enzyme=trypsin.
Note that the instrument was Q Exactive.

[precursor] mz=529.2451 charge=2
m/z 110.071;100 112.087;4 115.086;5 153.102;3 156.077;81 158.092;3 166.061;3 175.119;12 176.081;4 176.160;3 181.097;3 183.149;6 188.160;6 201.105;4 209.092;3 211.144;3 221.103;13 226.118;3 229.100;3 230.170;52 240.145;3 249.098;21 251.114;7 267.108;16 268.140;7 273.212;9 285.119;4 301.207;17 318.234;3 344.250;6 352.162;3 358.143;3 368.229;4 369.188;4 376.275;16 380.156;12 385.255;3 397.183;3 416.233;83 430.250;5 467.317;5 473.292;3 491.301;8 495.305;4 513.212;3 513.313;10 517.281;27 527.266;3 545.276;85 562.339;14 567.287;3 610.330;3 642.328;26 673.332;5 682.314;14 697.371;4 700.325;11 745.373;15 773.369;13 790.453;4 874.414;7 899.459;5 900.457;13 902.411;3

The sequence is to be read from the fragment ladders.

Since the precursor at m/z 529.2451 has charge 2+, its neutral mass is 1056.476 Da.

The y series goes from the C-terminus, and its starting value is water plus a proton (19.018):
y1 156.077: +137.059 = H
y2 285.119: +129.042 = E
y4 513.212: +228.093 = a gap (could be D + L/I, or E + V, or M + P, or N + N, in either order)
Remainder from the last y ion to MH+: 544.27 = a gap (could be E + W, after taking off the terminal +229.16, in either order)

b-ion ladder, read starting at the N-terminus, from a single proton (1.007):
b1 301.207: +300.200 = A with the terminal +229.16
b2 416.233: +115.026 = D
b3 545.276: +129.043 = E
b4 642.328: +97.052 = P
b5 773.369: +131.041 = M
b6 902.411: +129.042 = E
Last b ion to MH+ minus water: 137.06 = H

Record: peptide [TMT6plex]-ADEPMEH, matched; mass 1056.475 Da, calculated.

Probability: 0.99
Assigned peaks: Imm-H (110.071), y1 (156.077), internal-PM-28 (201.105), internal-PM (229.100), cleaved tag (230.170), y2-18 (267.108), a1 (273.212), y2 (285.119), b1 (301.207), internal-EPM (358.143), b2 (416.233), y4 (513.212), a3 (517.281), b3-18 (527.266), b3 (545.276), b4 (642.328), a5 (745.373), b5 (773.369), a6 (874.414), b6 (902.411)